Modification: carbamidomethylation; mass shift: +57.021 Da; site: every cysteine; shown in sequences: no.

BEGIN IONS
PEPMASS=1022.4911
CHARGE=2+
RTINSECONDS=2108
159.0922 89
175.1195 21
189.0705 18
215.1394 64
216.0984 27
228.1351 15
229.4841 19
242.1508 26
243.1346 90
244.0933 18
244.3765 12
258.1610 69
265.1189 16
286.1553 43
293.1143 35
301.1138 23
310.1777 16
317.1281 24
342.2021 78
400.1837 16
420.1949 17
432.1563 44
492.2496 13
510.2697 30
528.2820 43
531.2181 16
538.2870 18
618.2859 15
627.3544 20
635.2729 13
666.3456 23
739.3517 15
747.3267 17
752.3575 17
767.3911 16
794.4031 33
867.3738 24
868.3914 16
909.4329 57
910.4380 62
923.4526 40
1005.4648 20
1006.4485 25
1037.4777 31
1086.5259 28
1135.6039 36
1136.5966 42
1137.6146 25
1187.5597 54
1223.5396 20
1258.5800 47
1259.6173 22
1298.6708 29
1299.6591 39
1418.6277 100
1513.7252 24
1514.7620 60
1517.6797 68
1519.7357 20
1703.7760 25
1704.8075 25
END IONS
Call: MGQDVSQYIIGNAEDIYK
Match confidence: probable, 90%
PTMs: none
Elemental formula: C89H138N22O31S
Cleavages seen: 9 of 17
Cleavage: one end was not made by the enzyme
Stretches of unproven order: M1-G2, S6-Q7, G11-E14, D15-I16, Y17-K18
Labelled peaks:
mz,ion
189.0705,b2
310.1777,y2
317.1281,b3
432.1563,b4
531.2181,b5
538.2870,y4
909.4329,y8
910.4380,y8 M+1
1135.6039,y10
1298.6708,y11

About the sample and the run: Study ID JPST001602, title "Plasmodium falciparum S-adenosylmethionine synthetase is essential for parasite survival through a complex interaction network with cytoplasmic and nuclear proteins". Experimental condition: organism: Plasmodium falciparum; strain: NF54; extract: streptavidin pull-down of biotinylated proteins; method: nanoLC-MS/MS Orbitrap Exploris 480 DDA positive mode. Protease: trypsin. Peptides were fragmented with HCD.